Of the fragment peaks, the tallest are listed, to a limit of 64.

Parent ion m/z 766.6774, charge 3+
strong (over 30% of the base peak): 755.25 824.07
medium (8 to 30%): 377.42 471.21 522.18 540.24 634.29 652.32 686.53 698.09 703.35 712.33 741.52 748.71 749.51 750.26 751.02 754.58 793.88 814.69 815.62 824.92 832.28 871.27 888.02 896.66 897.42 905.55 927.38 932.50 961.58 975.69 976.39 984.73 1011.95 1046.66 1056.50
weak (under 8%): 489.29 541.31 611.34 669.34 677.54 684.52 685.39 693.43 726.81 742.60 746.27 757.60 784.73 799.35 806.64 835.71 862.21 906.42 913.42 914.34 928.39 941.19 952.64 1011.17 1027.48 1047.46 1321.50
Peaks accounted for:
  377.42 y3
  540.24 y4
  611.34 y5
  712.33 y6
  927.38 y8
  1056.50 y9
  693.43 y12^2
  750.26 y13^2
  824.07 y14^2
  905.55 y15^2
  941.19 y16^2
  984.73 y17^2
  489.29 b6
  652.32 b7
  799.35 b8
  913.42 b9
  1027.48 b10
  686.53 b13^2
  793.88 b15^2
  961.58 b18^2
  1011.95 b19^2
  522.18 y4-H2O
  741.52 y13-H2O^2
  1046.66 y19-H2O^2
  471.21 b6-H2O
  634.29 b7-H2O
  952.64 b18-H2O^2
  914.34 b9 iso1
  928.39 y8 iso1
First choice: TSAASAYFNNTNENTTAYTEK
Confidence in the match: 99%
Lower-ranked matches: none found
Calculated monoisotopic mass: 2297.0084 Da; Share of listed intensity explained: 43%; Bond coverage: 14 of 20; Order not shown by the fragments: T1-A4, T11-N12, N14-T15, E20-K21

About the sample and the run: The study's record names Bathymodiolus thermophilus and Bathymodiolus azoricus. The proteins underwent trypsin digestion. Low-resolution MS/MS; allow 0.5 m/z on fragment masses.